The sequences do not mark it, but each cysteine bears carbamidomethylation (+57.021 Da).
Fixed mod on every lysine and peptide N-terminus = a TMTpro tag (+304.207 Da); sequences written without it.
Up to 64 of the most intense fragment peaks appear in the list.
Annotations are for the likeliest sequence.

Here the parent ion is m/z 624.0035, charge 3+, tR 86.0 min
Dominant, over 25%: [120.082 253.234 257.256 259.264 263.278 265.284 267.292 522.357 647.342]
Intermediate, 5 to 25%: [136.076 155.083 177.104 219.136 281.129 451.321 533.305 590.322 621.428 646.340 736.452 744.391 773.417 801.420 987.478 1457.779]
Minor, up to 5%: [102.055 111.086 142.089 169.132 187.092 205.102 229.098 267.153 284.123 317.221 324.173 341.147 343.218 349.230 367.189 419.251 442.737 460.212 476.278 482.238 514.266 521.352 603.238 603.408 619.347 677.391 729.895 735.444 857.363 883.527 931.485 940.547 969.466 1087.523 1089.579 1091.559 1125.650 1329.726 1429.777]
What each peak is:
ion	m/z
y1	451.321
y2	522.357
y3	621.428
y4	736.452
y5	883.527
y6	940.547
b2	419.251
b3	476.278
b4	533.305
b5	590.322
b6	647.342
b7	744.391
b8	801.420
b10	987.478
b10-H2O	969.466
a6	619.347
int(PGE)	284.123
int(GPGE)	341.147
int(PGEGFD)	603.238
Imm-E	102.055
Imm-F	120.082
Peptide call: GGGGGGPGEGFDVAK [high, 99%]
Chemical formula: C69[13C]14H130N18[15N]4O26
Calculated mass: 1868.9878 Da
Measured neutral mass: 1868.989 Da

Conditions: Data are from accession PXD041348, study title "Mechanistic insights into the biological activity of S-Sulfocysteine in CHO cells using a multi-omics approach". The sample material stems from Cricetulus griseus. Experimental condition: run type: fraction series; strain: CHO-K1 GS; material: cells; extract: tryptic peptides, high pH reversed-phase fraction; fraction: fraction 2. Digest: trypsin. Tandem mass spectra were obtained on timsTOF Pro.